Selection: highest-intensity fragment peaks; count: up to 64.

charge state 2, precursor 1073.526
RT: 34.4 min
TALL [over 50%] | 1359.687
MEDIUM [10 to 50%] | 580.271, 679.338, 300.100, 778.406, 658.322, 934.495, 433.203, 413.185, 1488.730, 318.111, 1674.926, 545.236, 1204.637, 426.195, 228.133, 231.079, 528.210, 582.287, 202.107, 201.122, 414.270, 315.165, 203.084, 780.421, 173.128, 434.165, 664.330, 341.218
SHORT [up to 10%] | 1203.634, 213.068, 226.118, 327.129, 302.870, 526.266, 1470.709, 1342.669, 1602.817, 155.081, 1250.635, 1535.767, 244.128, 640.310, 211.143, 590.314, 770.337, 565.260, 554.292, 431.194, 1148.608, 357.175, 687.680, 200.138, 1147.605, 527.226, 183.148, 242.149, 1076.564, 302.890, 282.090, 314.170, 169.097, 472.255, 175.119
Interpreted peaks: 433.203 = y4, 580.271 = y5, 679.338 = y6, 778.406 = y7, 934.495 = y9, 1147.605 = y11, 1359.687 = y13, 1488.730 = y14, 231.079 = b2, 318.111 = b3, 431.194 = b4, 545.236 = b5, 658.322 = b6, 244.128 = y2-H2O, 1342.669 = y13-NH3, 1470.709 = y14-H2O, 213.068 = b2-H2O, 300.100 = b3-H2O, 413.185 = b4-H2O, 527.226 = b5-H2O, 528.210 = b5-NH3, 640.310 = b6-H2O, 770.337 = b7-NH3, 203.084 = a2, 173.128 = SL-CO internal, 200.138 = LN-CO internal, 201.122 = SL internal, 228.133 = LN internal, 315.165 = SLN internal, 327.129 = PDN internal, 341.218 = LNL internal, 357.175 = NLE internal, 426.195 = PDNV internal, 434.165 = FGND internal, 582.287 = PDNVGV internal, 1148.608 = y11 isotope
Sequence: (+26)-GM(ox)SLNLEPDNVGVVVFGNDK
Certainty: moderate
Lower-ranked matches: n/a

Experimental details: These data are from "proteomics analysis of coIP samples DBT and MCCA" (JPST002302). Organism of origin: Mus musculus. The sample: genotype: wild type; treatment: anti-MCCA antibody pull-down. The proteins underwent trypsin digestion. Mass spectrometer Q Exactive, fragmentation HCD.